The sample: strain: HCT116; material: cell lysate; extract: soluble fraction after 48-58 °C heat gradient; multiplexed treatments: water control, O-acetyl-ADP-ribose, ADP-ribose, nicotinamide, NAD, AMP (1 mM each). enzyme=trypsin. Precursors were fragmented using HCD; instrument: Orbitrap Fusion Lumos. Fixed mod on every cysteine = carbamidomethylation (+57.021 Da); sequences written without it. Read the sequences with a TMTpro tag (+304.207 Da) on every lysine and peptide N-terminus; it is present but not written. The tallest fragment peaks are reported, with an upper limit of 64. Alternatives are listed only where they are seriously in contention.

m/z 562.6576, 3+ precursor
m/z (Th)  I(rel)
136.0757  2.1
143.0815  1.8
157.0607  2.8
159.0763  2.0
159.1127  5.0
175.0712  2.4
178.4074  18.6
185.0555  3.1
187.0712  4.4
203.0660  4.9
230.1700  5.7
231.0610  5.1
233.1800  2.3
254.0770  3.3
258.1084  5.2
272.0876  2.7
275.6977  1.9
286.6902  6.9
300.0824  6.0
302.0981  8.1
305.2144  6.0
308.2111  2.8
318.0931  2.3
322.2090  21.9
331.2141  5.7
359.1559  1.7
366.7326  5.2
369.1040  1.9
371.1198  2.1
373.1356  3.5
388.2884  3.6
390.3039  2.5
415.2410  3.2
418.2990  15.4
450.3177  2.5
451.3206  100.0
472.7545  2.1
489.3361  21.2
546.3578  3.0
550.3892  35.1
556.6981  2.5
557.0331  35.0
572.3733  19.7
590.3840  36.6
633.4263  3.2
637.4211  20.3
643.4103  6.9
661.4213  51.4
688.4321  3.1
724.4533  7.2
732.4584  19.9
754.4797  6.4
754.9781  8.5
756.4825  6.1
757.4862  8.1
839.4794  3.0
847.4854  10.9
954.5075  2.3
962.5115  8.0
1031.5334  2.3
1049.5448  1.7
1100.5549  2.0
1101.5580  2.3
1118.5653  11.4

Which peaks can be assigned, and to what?
451.3206 is y1 | 550.3892 is y2 | 275.6977 is y2++ | 637.4211 is y3 | 724.4533 is y4 | 839.4794 is y5 | 954.5075 is y6 | 418.2990 is b1 | 489.3361 is b2 | 590.3840 is b3 | 661.4213 is b4 | 732.4584 is b5 | 847.4854 is b6 | 962.5115 is b7 | 1049.5448 is b8 | 572.3733 is b3-H2O | 643.4103 is b4-H2O | 1031.5334 is b8-H2O | 1118.5653 is b9-H2O | 390.3039 is a1 | 633.4263 is a4 | 143.0815 is int(AA) | 157.0607 is int(SS-H2O) | 159.0763 is int(AD-CO) | 175.0712 is int(SS) | 185.0555 is int(DS-H2O) | 187.0712 is int(AD) | 203.0660 is int(DS) | 231.0610 is int(DD) | 258.1084 is int(AAD) | 300.0824 is int(DDS-H2O) | 302.0981 is int(ADD) | 318.0931 is int(DDS) | 359.1559 is int(TAAD) | 373.1356 is int(AADD) | 305.2144 is tag ion

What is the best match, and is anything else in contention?
LATAADDSSVK (confidence 0.99)